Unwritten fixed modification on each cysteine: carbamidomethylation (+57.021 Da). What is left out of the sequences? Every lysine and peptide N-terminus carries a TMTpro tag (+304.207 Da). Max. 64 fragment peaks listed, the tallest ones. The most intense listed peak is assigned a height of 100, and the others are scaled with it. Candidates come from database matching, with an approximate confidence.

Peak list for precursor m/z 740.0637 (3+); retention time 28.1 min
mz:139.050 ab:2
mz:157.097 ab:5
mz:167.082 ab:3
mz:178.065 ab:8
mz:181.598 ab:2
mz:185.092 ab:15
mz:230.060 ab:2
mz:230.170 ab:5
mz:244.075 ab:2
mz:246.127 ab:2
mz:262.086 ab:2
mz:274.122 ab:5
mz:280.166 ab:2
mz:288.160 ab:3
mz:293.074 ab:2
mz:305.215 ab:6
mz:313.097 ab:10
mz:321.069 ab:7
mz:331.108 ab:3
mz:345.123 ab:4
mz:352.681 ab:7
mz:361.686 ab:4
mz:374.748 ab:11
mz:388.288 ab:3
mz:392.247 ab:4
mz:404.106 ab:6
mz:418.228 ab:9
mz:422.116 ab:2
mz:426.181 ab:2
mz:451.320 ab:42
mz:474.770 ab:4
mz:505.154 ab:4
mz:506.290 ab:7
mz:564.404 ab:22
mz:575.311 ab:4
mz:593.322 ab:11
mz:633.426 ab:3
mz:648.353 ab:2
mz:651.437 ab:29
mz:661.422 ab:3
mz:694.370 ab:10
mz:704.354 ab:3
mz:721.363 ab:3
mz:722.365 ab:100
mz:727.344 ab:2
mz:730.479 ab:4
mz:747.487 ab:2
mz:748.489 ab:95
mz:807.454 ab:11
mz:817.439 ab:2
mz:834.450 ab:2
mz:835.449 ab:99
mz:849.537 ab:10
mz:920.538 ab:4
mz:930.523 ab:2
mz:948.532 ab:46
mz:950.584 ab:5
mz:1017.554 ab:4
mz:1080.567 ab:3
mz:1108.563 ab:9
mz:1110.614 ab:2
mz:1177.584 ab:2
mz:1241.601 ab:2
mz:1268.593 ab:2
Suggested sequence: SNSEIICCTTPSLK (99%)
Precursor error: +2.8 ppm
Protein's organism: Mus musculus
Identified fragments:
mz:139.050 ab:2 "unassigned"
mz:157.097 ab:5 "internal PS-CO"
mz:167.082 ab:3 "internal PS-H2O"
mz:178.065 ab:8 "unassigned"
mz:181.598 ab:2 "unassigned"
mz:185.092 ab:15 "internal PS"
mz:230.060 ab:2 "unassigned"
mz:230.170 ab:5 "unassigned"
mz:244.075 ab:2 "internal CT-H2O"
mz:246.127 ab:2 "internal IC-CO"
mz:262.086 ab:2 "internal CT"
mz:274.122 ab:5 "internal IC"
mz:280.166 ab:2 "unassigned"
mz:288.160 ab:3 "unassigned"
mz:293.074 ab:2 "internal CC-CO"
mz:305.215 ab:6 "cleaved tag"
mz:313.097 ab:10 "unassigned"
mz:321.069 ab:7 "internal CC"
mz:331.108 ab:3 "unassigned"
mz:345.123 ab:4 "unassigned"
mz:352.681 ab:7 "unassigned"
mz:361.686 ab:4 "unassigned"
mz:374.748 ab:11 "y4^2"
mz:388.288 ab:3 "unassigned"
mz:392.247 ab:4 "b1"
mz:404.106 ab:6 "internal CCT-H2O"
mz:418.228 ab:9 "unassigned"
mz:422.116 ab:2 "internal CCT"
mz:426.181 ab:2 "unassigned"
mz:451.320 ab:42 "y1"
mz:474.770 ab:4 "unassigned"
mz:505.154 ab:4 "unassigned"
mz:506.290 ab:7 "b2"
mz:564.404 ab:22 "y2"
mz:575.311 ab:4 "b3-H2O"
mz:593.322 ab:11 "b3"
mz:633.426 ab:3 "y3-H2O"
mz:648.353 ab:2 "unassigned"
mz:651.437 ab:29 "y3"
mz:661.422 ab:3 "unassigned"
mz:694.370 ab:10 "a4"
mz:704.354 ab:3 "b4-H2O"
mz:721.363 ab:3 "unassigned"
mz:722.365 ab:100 "b4"
mz:727.344 ab:2 "unassigned"
mz:730.479 ab:4 "y4-H2O"
mz:747.487 ab:2 "unassigned"
mz:748.489 ab:95 "y4"
mz:807.454 ab:11 "a5"
mz:817.439 ab:2 "b5-H2O"
mz:834.450 ab:2 "unassigned"
mz:835.449 ab:99 "b5"
mz:849.537 ab:10 "y5"
mz:920.538 ab:4 "a6"
mz:930.523 ab:2 "b6-H2O"
mz:948.532 ab:46 "b6"
mz:950.584 ab:5 "y6"
mz:1017.554 ab:4 "unassigned"
mz:1080.567 ab:3 "a7"
mz:1108.563 ab:9 "b7"
mz:1110.614 ab:2 "y7"
mz:1177.584 ab:2 "unassigned"
mz:1241.601 ab:2 "unassigned"
mz:1268.593 ab:2 "b8"

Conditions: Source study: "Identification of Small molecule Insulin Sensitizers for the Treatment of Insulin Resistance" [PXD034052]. The sample comes from Mus musculus. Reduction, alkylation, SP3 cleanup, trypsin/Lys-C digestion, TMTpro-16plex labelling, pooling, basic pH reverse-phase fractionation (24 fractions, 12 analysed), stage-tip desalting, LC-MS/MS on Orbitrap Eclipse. Experimental condition: multiplex: pooled TMTpro-16plex channels of mixed experimental conditions. The proteins underwent trypsin digestion. Instrument: Orbitrap Eclipse (fragmentation by HCD).